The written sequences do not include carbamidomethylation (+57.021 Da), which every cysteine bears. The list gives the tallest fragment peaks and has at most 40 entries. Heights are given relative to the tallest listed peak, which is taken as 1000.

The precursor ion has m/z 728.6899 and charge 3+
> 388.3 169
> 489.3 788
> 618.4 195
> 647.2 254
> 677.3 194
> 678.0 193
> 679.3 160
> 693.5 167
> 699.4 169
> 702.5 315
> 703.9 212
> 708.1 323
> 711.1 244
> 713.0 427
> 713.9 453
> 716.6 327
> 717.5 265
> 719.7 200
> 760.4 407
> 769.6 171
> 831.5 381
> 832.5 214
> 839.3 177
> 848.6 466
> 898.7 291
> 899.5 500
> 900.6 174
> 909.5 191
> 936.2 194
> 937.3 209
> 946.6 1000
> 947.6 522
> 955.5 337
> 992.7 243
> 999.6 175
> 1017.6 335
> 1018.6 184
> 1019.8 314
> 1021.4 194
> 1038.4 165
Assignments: 388.3 is y3 | 489.3 is y4 | 618.4 is y5 | 909.5 is y7 | 1038.4 is y8 | 677.3 is y11++ | 713.0 is y12++ | 769.6 is y13++ | 936.2 is y16++ | 992.7 is y17++ | 760.4 is b7 | 831.5 is b8 | 1017.6 is b10 | 848.6 is b15++ | 955.5 is b17++ | 1019.8 is b18++ | 1021.4 is y8-NH3 | 703.9 is y12-H2O++ | 999.6 is b10-H2O | 839.3 is b15-H2O++ | 946.6 is b17-H2O++ | 832.5 is b8 iso1 | 1018.6 is b10 iso1
Proposed peptides: {"ISLGFEIASVEECMETLQK": 0.99}
PTMs: only the fixed ones
Theoretical neutral mass: 2183.0490 Da
Share of listed intensity explained: 60%
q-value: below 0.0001
Observed mass: 2183.048 Da

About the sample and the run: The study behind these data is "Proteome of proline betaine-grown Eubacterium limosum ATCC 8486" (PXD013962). The sample originates from Eubacterium limosum. The protease used was trypsin. Note that the instrument was Orbitrap Fusion. The fragment scans are low resolution (about ±0.5 m/z).